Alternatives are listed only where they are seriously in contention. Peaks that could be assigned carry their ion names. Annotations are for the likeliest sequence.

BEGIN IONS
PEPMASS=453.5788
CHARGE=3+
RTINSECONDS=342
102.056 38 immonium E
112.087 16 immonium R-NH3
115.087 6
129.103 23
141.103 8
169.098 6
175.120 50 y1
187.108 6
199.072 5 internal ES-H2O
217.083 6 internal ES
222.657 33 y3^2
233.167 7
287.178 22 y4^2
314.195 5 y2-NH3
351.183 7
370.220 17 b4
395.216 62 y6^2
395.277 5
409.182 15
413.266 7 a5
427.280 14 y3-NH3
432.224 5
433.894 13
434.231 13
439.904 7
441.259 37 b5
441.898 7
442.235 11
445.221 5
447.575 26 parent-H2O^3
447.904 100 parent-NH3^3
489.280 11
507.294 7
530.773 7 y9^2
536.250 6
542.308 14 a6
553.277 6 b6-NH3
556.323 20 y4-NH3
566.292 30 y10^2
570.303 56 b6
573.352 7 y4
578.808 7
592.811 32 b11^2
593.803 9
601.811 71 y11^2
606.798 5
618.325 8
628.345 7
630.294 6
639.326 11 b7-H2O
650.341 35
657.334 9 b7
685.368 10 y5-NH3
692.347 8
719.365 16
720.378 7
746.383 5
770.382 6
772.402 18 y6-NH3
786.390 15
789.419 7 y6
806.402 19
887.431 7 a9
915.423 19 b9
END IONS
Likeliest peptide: RAAAAESEELRR 0.99
PTMs: none
Theoretical neutral mass: 1357.7062 Da
Mass error: +6.1 ppm
Backbone bonds with an ion: 10 of 11
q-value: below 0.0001
Taxon: Acididesulfobacillus acetoxydans
Residues whose order the peaks leave open: L10-R11

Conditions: In terms of species, the sample is from Acididesulfobacillus acetoxydans. The sample: strain: DSM 29876; material: cells; medium: anoxic basal medium with glycerol and yeast extract; time: mid-exponential phase; treatment: nitrate as electron acceptor (20 mM nitrate). The protease used was trypsin. Instrument = Orbitrap Exploris 480; fragmentation = HCD.